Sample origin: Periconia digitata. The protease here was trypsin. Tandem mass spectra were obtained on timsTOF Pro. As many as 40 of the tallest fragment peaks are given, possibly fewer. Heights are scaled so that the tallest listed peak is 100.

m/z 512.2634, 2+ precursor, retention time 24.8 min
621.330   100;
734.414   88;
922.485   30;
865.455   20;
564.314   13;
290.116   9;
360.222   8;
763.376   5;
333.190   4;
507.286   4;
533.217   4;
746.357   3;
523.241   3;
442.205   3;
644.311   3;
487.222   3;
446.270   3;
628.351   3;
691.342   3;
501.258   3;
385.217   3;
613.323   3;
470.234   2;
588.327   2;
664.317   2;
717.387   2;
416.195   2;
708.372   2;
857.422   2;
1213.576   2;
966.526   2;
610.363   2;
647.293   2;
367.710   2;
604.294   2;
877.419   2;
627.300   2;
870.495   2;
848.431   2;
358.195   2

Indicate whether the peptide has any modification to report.
No, there is none to report.

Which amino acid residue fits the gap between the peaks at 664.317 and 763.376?
The gap is 99.059, which matches valine (V), residue mass 99.068.

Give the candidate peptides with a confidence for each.
TGMLGGFVNK
Reliability: 0.99
Other possibilities: -

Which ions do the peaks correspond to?
290.12	b3
360.22	y3
367.71	y7^2+
442.21	b5-H2O
507.29	y4
564.31	y5
604.29	y6-NH3
621.33	y6
664.32	b7
717.39	y7-NH3
734.41	y7
763.38	b8
848.43	y8-NH3
865.46	y8
877.42	b9
922.49	y9